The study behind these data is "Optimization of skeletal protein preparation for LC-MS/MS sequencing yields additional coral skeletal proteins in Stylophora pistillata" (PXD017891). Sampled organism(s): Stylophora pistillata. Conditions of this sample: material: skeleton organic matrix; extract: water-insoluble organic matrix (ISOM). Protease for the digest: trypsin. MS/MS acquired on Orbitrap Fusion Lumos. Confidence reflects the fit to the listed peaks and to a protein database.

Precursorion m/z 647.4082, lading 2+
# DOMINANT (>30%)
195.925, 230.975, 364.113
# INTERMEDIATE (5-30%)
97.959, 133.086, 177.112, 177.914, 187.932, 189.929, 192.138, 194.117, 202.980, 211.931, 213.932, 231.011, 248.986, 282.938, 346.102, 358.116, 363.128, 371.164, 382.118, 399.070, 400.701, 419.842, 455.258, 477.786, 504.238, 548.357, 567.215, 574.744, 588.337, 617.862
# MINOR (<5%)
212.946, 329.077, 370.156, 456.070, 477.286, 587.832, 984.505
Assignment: LHAILTPFLLR
How sure: 60%
Observed mass: 1292.802 Da
Matched peaks:
548.357 b5